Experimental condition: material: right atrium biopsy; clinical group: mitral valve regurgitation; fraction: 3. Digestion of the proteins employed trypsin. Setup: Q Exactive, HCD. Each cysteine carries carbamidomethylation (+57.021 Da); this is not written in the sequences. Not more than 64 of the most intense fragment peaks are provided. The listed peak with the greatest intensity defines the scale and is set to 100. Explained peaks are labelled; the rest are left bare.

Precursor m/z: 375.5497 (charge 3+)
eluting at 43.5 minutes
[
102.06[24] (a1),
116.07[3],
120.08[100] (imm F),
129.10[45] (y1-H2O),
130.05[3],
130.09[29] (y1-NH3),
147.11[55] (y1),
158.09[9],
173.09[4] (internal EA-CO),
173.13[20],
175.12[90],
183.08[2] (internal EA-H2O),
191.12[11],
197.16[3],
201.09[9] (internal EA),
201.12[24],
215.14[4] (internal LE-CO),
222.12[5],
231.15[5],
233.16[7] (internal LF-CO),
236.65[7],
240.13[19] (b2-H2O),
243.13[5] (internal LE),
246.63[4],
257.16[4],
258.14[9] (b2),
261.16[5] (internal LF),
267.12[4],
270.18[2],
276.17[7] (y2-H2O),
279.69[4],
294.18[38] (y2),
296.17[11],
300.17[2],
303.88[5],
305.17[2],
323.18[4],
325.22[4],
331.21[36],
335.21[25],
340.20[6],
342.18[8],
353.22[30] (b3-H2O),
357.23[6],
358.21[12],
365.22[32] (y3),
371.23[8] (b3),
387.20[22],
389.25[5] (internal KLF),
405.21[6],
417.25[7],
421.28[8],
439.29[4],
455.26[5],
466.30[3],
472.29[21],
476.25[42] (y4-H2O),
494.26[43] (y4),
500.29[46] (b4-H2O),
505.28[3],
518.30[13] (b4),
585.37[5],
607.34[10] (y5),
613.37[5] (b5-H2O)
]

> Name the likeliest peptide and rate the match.
EKLFLEAFK (very strong, 99%)

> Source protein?
IgG receptor FcRn large subunit p51 (FCGRT, P55899), residues 95 to 103.

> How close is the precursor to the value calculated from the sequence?
Error in ppm: -0.4 (calculated m/z 375.5499).

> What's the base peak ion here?
It is imm F at m/z 120.08: the immonium ion of phenylalanine.

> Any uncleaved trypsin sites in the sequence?
The missed-cleavage count is 1, with no cut after K2.